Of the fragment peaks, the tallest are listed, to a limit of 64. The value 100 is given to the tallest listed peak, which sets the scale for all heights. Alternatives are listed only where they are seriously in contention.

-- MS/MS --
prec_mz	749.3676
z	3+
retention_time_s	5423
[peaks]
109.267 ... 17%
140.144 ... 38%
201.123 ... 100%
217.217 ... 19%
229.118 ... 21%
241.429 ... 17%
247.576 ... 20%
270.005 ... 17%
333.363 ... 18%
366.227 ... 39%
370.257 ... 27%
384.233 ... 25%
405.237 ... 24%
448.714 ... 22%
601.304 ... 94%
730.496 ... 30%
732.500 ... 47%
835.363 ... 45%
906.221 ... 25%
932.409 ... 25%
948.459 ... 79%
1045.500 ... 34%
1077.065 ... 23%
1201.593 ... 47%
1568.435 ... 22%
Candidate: DIEESKTELPGVLDEDLESK
How sure: fairly high
Competing matches: none
Formula: C95H156N22O40
Monoisotopic mass: 2245.0849 Da
Intensity explained: 51%
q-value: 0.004
Protein match: tRNA pseudouridine synthase 1 (PUS1, Q12211)
Location: 211-230
Stretches of unproven order: D1-I2, E3-E8, P10-V12, D14-K20
Ion assignments:
- a2, 201.12
- y11^2, 601.30
- y8, 948.46
- y11, 1201.59
- y7, 835.36
- b9, 1045.50
- b8, 932.41
- b2, 229.12

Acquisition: Proteins were cut into peptides with trypsin. The measurements were made on Q Exactive.